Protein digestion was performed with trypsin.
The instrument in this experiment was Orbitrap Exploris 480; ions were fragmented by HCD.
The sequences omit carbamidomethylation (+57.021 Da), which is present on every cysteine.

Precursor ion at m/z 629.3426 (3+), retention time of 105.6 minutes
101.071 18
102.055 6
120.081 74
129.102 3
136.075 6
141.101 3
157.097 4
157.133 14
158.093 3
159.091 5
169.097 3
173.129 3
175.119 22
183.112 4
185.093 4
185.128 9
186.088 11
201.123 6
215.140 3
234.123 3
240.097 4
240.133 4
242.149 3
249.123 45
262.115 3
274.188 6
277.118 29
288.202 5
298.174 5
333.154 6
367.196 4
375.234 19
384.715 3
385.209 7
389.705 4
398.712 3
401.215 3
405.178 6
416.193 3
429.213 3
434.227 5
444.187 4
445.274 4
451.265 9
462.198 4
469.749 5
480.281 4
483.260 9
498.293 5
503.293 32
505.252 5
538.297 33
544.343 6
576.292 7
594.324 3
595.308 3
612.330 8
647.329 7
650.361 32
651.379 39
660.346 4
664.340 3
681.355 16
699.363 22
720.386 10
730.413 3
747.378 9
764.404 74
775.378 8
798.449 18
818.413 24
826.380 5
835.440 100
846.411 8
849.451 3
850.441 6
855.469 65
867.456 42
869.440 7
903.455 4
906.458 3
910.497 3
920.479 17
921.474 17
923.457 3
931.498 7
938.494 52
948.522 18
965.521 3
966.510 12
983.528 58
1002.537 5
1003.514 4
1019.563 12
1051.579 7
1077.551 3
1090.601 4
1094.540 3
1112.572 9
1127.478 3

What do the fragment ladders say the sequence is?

Precursor: m/z 629.3426; charge: 3+; neutral mass: 1885.006 Da.

y ladder from the C-terminus, baseline water + proton = 19.018:
y1 175.119: +156.101 = R
y2 274.188: +99.069 = V
y3 375.234: +101.046 = T
y4 503.293: +128.059 = Q
y5 650.361: +147.068 = F
y6 764.404: +114.043 = N
y7 835.440: +71.036 = A
y8 948.522: +113.082 = L/I
y9 1019.563: +71.041 = A
y10 1090.601: +71.038 = A
What is left from the last y ion to MH+: 795.41 = a stretch of undetermined residues

b series read N-terminus first; origin at a proton (1.007):
b2 185.093: +184.086 = tentatively P + S, order unknown
b3 298.174: +113.081 = L/I
b4 385.209: +87.035 = S
b5 498.293: +113.084 = L/I
b6 612.330: +114.037 = N
b7 699.363: +87.033 = S
b9 867.456: +168.093 = tentatively A + P, order unknown
b10 938.494: +71.038 = A
b11 1051.579: +113.085 = L/I

Given the precursor mass, the b ion at 699.363 and the y ion at 1090.601 break bonds that are 97.06 apart: P

These steps get as far as [gap 184.086]LSLNSPAALANFQTVR, leaving the gaps open. Each L may be isoleucine.

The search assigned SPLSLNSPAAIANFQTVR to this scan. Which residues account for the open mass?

- SP: calculated 184.085, observed 184.086
Total: 1885.006 Da calculated, 1885.006 Da from the precursor.

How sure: confident, 99%
Ions assigned: 835.44 = y7+; 764.40 = y6+; 120.08 = immonium F; 938.49 = b10+; 867.46 = b9+; 650.36 = y5+; 503.29 = y4+; 818.41 = y7-NH3+; 699.36 = b7+; 175.12 = y1+; 375.23 = y3+; 101.07 = immonium Q; 948.52 = y8+; 921.47 = b10-NH3+; 920.48 = b10-H2O+; 681.36 = b7-H2O+; 157.13 = AI-CO internal; 1019.56 = y9+; 186.09 = AN internal; 185.13 = AI internal; 747.38 = y6-NH3+; 612.33 = b6+; 1051.58 = b11+; 931.50 = y8-NH3+; 385.21 = b4+; 333.15 = ANF internal; 274.19 = y2+; 201.12 = LS internal; 850.44 = b9-NH3+; 498.29 = b5+; 298.17 = b3+; 1002.54 = y9-NH3+; 185.09 = b2+; 157.10 = a2+; 1090.60 = y10+; 240.13 = PAA internal; 183.11 = LS-H2O internal; 480.28 = b5-H2O+; 367.20 = b4-H2O+; 169.10 = PA internal; 849.45 = b9-H2O+; 173.13 = LS-CO internal; 594.32 = y11++; 141.10 = PA-CO internal; 595.31 = b6-NH3+; 910.50 = a10+; 158.09 = y1-NH3+
Another precursor seems to contribute: FEQGFLSYLR/2 at m/z 630.32, with 277.12 = b2+; 288.20 = y2+; 405.18 = b3+; 451.27 = y3+; 462.20 = b4+; 538.30 = y4+; 651.38 = y5+; 798.45 = y6+; 855.47 = y7+; 983.53 = y8+; 1112.57 = y9+